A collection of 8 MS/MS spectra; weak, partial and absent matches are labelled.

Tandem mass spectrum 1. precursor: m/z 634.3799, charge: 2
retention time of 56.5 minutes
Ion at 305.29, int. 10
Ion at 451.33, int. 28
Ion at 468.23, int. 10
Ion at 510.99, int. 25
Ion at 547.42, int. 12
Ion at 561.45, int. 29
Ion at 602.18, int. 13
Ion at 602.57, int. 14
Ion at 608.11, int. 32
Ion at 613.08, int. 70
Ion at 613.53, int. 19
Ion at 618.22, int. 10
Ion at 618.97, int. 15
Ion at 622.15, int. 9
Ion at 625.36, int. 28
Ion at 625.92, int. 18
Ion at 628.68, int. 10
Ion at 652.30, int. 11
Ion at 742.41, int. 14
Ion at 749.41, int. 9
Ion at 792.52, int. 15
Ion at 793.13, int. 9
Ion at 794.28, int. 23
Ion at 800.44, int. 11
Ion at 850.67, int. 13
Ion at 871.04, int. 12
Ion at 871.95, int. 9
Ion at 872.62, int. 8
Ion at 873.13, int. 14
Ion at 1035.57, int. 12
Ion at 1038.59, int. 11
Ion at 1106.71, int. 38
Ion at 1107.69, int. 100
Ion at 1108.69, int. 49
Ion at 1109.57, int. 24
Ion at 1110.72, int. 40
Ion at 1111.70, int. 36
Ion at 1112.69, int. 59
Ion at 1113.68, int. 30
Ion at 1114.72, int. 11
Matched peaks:
| m/z | ion |
|---|---|
| 468.23 | y4 |
| 850.67 | y7 +ERP |
| 547.42 | b2 +(+304.21)-LE |
| 800.44 | b4 +RP |
| 1112.69 | b7 +VRG |
| 451.33 | y4-NH3 |
| 1038.59 | b6-NH3 |
| 625.36 | precursor-H2O++ |
| 1113.68 | b7 iso1 |
First choice: (+304.21)-LERPVRGH (35%)

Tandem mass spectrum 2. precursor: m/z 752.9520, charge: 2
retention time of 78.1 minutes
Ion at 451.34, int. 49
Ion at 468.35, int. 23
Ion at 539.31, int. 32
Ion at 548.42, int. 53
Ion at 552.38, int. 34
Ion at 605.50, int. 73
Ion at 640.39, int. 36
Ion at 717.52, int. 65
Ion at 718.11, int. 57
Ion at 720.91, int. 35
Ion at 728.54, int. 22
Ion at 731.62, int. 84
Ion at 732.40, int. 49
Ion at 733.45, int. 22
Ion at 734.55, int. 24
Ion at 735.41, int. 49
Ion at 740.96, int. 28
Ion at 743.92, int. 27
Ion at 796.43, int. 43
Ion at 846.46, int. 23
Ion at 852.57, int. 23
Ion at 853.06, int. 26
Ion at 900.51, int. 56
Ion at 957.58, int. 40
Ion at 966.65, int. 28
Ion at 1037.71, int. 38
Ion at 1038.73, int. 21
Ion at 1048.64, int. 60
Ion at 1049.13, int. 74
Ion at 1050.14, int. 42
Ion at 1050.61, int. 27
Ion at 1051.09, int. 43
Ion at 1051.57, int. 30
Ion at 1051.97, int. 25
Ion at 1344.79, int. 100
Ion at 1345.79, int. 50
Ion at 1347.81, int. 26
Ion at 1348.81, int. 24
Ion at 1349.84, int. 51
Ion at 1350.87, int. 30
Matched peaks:
| m/z | ion |
|---|---|
| 451.34 | y1 +K(+304.21) |
| 548.42 | y2 +P |
| 796.43 | y4 +TF |
| 966.65 | y6 +GL |
| 1037.71 | y7 +A |
| 468.35 | b1 +(+304.21)-Y |
| 539.31 | b2 +A |
| 957.58 | b6 |
| 743.92 | precursor-H2O++ |
| 1038.73 | y7 iso1 |
First choice: (+304.21)-YAGLTFPK(+304.21) (70%)

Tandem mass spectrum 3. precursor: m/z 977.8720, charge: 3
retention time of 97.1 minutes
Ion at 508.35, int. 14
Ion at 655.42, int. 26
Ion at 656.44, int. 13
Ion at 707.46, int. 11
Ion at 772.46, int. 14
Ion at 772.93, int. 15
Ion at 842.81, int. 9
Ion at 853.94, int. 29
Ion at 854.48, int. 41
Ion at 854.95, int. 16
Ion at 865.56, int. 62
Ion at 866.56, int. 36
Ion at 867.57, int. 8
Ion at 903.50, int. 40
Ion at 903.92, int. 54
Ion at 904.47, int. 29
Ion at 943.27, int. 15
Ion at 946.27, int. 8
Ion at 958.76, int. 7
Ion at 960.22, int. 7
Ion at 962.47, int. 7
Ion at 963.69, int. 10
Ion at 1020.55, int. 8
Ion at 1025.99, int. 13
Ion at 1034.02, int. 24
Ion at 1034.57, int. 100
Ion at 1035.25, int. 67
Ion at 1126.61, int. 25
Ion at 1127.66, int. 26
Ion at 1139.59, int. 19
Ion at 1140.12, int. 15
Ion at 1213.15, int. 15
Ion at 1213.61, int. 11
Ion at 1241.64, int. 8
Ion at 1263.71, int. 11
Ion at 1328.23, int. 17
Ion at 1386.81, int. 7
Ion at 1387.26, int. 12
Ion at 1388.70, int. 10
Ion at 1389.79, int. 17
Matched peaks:
| m/z | ion |
|---|---|
| 508.35 | y2 +GK(+304.21) |
| 655.42 | y3 +F |
| 865.56 | y5 +PI |
| 1126.61 | y7 +FN |
| 1388.70 | y9 +YV |
| 772.46 | b9++ |
| 853.94 | b10++ +Y |
| 903.50 | b11++ +V |
| 1034.02 | b13++ +FN |
| 1139.59 | b15++ +PI |
| 1241.64 | b17++ +FG |
| 962.47 | y6-NH3 |
| 963.69 | b3-H2O |
| 656.44 | y3 iso1 |
| 866.56 | y5 iso1 |
First choice: (+304.21)-DK(+304.21)ESGMSSLYVFNPIFGK(+304.21) (90%)

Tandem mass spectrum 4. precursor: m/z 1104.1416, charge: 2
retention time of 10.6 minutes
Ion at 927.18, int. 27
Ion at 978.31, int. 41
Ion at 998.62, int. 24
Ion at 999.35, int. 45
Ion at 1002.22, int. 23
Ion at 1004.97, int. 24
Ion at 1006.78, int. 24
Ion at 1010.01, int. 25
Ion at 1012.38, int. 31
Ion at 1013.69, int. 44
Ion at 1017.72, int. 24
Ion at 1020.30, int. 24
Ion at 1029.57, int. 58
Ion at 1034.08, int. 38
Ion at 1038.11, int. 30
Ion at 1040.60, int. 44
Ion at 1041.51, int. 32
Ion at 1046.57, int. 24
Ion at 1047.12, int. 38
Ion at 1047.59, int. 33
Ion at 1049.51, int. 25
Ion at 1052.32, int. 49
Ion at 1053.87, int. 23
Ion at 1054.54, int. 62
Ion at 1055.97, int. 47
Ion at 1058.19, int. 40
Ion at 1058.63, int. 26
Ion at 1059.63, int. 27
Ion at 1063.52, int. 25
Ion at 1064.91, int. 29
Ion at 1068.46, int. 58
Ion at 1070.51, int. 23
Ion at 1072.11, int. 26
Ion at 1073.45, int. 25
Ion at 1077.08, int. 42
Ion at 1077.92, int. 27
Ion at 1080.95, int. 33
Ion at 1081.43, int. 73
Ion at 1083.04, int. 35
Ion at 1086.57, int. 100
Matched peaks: no assignments
First choice: no reliable match

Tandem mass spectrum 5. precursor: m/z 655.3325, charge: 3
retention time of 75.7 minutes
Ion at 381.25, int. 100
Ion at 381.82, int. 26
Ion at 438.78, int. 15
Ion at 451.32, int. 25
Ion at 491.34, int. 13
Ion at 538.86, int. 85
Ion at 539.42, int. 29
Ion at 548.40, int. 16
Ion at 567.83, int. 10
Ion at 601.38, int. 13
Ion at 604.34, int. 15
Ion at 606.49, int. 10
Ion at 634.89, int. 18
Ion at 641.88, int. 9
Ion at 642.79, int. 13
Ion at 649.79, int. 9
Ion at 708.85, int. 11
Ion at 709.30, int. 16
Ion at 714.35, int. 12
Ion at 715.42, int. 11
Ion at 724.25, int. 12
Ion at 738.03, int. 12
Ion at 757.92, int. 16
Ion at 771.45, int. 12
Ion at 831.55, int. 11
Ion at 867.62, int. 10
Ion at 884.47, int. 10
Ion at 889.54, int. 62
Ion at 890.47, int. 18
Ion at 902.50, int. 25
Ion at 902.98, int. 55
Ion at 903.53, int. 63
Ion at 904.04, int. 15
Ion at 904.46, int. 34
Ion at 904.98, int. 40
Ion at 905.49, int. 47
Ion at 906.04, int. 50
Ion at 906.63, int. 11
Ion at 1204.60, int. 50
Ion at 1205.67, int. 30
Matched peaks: no assignments
First choice: no reliable match

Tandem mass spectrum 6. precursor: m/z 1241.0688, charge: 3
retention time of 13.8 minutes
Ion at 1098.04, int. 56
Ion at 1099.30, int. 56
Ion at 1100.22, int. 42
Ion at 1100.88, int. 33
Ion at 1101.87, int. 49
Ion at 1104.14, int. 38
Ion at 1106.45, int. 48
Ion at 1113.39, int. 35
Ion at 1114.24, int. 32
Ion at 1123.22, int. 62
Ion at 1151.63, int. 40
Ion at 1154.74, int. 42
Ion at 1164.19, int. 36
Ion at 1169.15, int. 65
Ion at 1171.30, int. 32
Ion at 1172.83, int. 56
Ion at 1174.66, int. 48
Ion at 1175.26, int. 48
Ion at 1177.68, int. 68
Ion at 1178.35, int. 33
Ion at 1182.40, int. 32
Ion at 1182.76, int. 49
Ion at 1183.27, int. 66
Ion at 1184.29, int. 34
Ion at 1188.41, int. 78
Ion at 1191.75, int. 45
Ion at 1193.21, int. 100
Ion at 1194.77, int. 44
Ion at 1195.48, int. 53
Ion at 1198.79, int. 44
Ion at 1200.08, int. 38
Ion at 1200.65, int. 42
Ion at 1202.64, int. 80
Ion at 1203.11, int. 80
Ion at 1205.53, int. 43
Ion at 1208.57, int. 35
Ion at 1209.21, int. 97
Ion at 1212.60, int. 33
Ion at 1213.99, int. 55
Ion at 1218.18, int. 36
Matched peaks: no assignments
First choice: no peptide assigned

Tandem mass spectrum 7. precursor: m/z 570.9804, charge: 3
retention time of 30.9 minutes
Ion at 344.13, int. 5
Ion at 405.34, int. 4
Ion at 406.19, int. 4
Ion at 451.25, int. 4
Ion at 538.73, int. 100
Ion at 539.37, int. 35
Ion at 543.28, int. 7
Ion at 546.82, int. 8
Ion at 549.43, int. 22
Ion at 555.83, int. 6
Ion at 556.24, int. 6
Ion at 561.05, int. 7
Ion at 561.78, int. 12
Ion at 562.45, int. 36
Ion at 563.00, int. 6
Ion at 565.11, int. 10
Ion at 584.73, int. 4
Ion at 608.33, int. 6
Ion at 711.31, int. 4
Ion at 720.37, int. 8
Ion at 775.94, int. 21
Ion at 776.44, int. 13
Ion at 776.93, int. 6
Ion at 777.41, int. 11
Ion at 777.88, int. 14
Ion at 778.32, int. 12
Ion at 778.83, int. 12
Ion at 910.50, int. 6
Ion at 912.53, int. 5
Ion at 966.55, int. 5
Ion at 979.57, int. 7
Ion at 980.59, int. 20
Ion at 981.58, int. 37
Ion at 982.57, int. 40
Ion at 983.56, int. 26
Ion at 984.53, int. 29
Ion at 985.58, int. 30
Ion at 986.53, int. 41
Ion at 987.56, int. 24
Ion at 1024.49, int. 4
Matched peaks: no assignments
First choice: no peptide assigned

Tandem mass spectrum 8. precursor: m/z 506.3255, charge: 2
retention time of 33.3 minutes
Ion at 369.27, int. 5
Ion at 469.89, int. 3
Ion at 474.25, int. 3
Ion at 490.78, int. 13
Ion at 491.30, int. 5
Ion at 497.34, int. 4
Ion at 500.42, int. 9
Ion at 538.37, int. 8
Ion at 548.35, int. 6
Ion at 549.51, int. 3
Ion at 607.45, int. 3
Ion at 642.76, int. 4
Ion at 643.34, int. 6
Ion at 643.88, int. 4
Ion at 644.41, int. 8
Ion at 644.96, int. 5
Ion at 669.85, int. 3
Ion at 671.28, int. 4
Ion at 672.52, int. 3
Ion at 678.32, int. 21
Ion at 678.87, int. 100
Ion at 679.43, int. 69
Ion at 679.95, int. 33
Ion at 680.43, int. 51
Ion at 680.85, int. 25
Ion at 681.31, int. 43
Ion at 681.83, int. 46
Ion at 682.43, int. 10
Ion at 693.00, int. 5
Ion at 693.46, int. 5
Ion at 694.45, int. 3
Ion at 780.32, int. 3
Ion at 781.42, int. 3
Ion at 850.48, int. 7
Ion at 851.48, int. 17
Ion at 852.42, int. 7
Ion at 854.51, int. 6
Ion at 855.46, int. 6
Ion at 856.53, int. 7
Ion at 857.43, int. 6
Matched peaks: no assignments
First choice: unidentified

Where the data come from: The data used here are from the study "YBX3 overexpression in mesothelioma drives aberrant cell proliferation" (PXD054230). Sample from Homo sapiens. OOPS (AGPC phase partition) interfaces and inputs solubilised in RapiGest, reduced, alkylated, trypsin digested, TMTpro labelled, high-pH reverse-phase fractionated; nano-LC C18 on Orbitrap Eclipse, DDA with TMT MS2/MS3. Sample conditions: material: cultured cells; mixed conditions: mesothelioma patient-derived cell lines 7T, 8T, 13T and healthy primary control cells. Proteolysis was carried out with trypsin. MS/MS fragmentation: CID. Fragment tolerance: 0.5 m/z.